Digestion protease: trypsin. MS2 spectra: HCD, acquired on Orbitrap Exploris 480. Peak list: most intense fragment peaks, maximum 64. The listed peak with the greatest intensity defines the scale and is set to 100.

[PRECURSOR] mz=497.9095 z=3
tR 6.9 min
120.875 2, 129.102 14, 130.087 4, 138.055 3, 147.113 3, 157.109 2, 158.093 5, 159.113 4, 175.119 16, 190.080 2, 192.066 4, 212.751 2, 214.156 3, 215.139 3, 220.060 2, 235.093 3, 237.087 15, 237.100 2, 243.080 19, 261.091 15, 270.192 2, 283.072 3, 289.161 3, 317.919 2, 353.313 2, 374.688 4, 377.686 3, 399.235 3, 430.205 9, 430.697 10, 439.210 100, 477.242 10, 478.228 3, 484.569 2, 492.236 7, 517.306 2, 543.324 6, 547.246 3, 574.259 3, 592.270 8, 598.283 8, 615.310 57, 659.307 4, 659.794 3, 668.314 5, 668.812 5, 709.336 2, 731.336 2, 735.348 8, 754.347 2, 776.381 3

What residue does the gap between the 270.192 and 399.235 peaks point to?
Peak-to-peak difference 129.043; matches glutamate (E), residue mass 129.043.

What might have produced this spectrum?
RIETDERDSTNR
Estimated probability: 99%

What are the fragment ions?
175.12 [y1]; 289.16 [y2]; 477.24 [y4]; 592.27 [y5]; 374.69 [y6^2]; 439.21 [y7^2]; 547.25 [y9^2]; 668.31 [y11^2]; 270.19 [b2]; 399.24 [b3]; 615.31 [b5]; 659.31 [b11^2]; 157.11 [y1-H2O]; 158.09 [y1-NH3]; 574.26 [y5-H2O]; 731.34 [y6-NH3]; 430.21 [y7-H2O^2]; 430.70 [y7-NH3^2]; 659.79 [y11-NH3^2]; 598.28 [b5-NH3]; 492.24 [parent-NH3^3]; 668.81 [y11^2 iso1]

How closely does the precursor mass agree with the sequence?
Calculation gives m/z 497.9097, hence an error of -0.5 ppm.

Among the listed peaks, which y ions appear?
y1, y2, y4, y5, y6, y7, y9 and y11.

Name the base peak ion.
The m/z 439.210 peak is y7^2, meaning the last 7 residues (ERDSTNR), charge 2+.